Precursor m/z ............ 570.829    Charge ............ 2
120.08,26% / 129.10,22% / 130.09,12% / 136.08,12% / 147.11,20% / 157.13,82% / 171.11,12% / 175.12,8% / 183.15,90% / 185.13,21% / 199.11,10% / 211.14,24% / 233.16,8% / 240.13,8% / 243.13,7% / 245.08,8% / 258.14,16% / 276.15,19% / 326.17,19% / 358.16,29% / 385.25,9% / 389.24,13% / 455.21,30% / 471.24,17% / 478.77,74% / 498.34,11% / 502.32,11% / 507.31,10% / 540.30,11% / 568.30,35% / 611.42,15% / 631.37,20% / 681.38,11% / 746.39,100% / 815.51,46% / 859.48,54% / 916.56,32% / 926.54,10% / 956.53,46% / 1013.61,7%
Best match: ALPIDELIEK
ID confidence: 0.99
Calculated mass: 1139.6438 Da | Share of listed intensity explained: 77% | Cleavages seen: 8 of 9 | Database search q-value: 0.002 | Neutral mass: 1139.643 Da
Assignments: 147.11: y1, 276.15: y2, 389.24: y3, 502.32: y4, 631.37: y5, 746.39: y6, 859.48: y7, 956.53: y8, 478.77: y8^2, 185.13: b2, 129.10: y1-H2O, 130.09: y1-NH3, 258.14: y2-H2O, 157.13: a2, 183.15: internal-LP-CO, 211.14: internal-LP, 243.13: internal-EL, 245.08: internal-DE, 326.17: internal-PID, 358.16: internal-IDE, 455.21: internal-PIDE, 471.24: internal-IDEL, 568.30: internal-PIDEL, 681.38: internal-PIDELI

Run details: Species: Marchantia polymorpha. The digesting enzyme was trypsin. Mass spectrometer Orbitrap Exploris 480, fragmentation HCD.